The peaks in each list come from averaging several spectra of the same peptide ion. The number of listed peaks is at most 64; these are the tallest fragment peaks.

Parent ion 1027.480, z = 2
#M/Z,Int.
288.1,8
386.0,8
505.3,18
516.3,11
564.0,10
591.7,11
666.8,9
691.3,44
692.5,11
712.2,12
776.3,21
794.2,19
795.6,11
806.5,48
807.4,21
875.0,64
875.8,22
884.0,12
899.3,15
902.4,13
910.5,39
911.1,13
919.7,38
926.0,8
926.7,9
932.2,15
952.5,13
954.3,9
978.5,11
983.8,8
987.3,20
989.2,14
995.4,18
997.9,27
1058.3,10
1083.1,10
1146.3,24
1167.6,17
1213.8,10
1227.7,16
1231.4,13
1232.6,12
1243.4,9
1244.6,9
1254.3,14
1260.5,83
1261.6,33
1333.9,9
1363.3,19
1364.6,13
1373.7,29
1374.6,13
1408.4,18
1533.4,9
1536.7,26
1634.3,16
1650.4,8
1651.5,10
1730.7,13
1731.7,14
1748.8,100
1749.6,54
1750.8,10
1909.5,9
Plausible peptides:
  M(+15.99)SAPDYINNLLDWTQEK | near certain, 99%
Formula: C90H136N22O31S | Backbone bonds with an ion: 11 of 16 | Protein: Maintenance of ploidy protein mob1 (mob1, O94360) | Protein positions: 107-123
Peak assignments:
  288.1 b_3-H2O
  505.3 y_4
  691.3 y_5
  776.3 b_7-H2O
  794.2 b_7
  806.5 y_6
  807.4 y_6 iso1
  875.0 y_14++
  902.4 y_7-NH3
  910.5 y_15++
  919.7 y_7
  1146.3 y_9
  1231.4 b_11-NH3
  1232.6 b_11-NH3 iso1
  1260.5 y_10
  1261.6 y_10 iso1
  1373.7 y_11
  1374.6 y_11 iso1
  1536.7 y_12
  1650.4 b_14
  1730.7 y_14-H2O
  1731.7 y_14-H2O iso1
  1748.8 y_14

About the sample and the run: The sample is from Schizosaccharomyces pombe. Which fragmentation method? CID. Fragment m/z values are accurate only to about 0.5.